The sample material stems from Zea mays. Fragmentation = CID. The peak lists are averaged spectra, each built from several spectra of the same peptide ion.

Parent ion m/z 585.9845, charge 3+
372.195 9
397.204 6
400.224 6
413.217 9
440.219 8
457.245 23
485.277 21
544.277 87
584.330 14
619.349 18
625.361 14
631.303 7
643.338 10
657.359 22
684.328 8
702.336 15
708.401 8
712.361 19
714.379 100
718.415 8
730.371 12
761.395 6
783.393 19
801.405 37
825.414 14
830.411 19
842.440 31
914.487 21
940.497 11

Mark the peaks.
* 397.204 = internal PLEG
* 400.224 = y3
* 440.219 = y4-NH3
* 457.245 = y4
* 544.277 = y5
* 631.303 = internal PLEGFS
* 643.338 = b6
* 657.359 = y6
* 712.361 = b7-H2O
* 714.379 = y7
* 730.371 = b7
* 783.393 = b8-H2O
* 801.405 = b8
* 825.414 = y8-NH3
* 842.440 = y8
* 914.487 = b9

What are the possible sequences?
VPLEGFSALQGISGPQR (99%)

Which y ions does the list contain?
y3, y4, y5, y6, y7 and y8.

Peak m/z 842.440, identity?
The ion at m/z 842.440 is y8, corresponding to the last 8 residues (QGISGPQR), charge 1+.

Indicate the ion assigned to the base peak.
The ion at m/z 714.379 is y7, corresponding to the last 7 residues (GISGPQR), charge 1+.

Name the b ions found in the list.
b6, b7, b8 and b9.